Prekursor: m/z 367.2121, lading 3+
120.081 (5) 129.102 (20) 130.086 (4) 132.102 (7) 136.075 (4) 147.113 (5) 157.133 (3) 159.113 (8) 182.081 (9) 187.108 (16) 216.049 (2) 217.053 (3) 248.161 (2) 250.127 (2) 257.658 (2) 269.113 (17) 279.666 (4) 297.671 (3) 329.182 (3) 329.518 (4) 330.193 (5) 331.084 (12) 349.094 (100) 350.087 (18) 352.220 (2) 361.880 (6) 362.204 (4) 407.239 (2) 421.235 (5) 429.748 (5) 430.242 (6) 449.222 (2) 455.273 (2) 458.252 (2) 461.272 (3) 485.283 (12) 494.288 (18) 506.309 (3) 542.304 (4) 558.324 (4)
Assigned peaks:
129.102  y1-H2O+
147.113  y1+
542.304  b5+
558.324  y5+
362.204  y3+
130.086  y1-NH3+
279.666  y5++
461.272  y4+
157.133  a2+
455.273  b4+
248.161  y2+
458.252  y8++
Sequence: ALRNSPVNTK
ID confidence: good, 90%
Elemental formula: C46H82N16O15
Precursor mass error: -0.1 ppm
Intensity explained: 17%
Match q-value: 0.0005
Source protein: Actin-related protein 2/3 complex subunit 5-like protein (ARPC5L, Q9BPX5)
Position in protein: 60-69

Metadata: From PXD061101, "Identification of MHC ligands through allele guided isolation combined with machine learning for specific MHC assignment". Derived from Homo sapiens. Experimental condition: strain: LP-1; material: cell line MHC class I immunopeptides; extract: 35% acetonitrile C18 elution. No protease digestion was performed before the peptides were measured. Data were collected with HCD fragmentation on Q Exactive.